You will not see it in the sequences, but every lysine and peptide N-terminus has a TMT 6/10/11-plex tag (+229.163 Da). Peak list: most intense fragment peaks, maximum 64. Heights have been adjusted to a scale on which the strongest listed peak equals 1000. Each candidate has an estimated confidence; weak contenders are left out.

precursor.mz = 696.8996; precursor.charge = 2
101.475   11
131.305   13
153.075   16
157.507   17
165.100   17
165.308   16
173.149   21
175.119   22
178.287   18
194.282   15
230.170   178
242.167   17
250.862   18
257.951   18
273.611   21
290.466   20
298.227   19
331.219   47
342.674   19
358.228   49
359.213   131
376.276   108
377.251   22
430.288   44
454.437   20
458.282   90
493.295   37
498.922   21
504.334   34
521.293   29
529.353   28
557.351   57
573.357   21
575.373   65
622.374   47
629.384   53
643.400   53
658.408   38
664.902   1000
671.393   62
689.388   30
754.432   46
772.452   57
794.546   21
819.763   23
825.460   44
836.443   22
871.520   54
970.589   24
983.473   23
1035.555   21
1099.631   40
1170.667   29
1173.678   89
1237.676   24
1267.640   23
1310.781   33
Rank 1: EVVNM[Oxidation]AQK (99%)
Mass error: -0.1 ppm
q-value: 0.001
Precursor neutral mass: 1391.785 Da
Stretches of unproven order: none
Explained peaks: 230.170 is tag ion, 331.219 is a1, 359.213 is b1, 376.276 is y1, 430.288 is a2, 458.282 is b2, 504.334 is y2, 529.353 is a3, 557.351 is b3, 575.373 is y3, 643.400 is a4, 658.408 is y4-CH4SO, 664.902 is precursor-CH4SO^2, 671.393 is b4, 754.432 is b5-CH4SO, 772.452 is y5-CH4SO, 836.443 is y5, 871.520 is y6-CH4SO, 970.589 is y7-CH4SO

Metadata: The sample analysed here came from Canis lupus familiaris. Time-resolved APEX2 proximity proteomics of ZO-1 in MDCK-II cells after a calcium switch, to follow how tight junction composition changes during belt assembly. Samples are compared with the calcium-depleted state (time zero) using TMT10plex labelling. Protein cleavage by trypsin. Measurements were performed with Orbitrap Fusion Lumos as the instrument.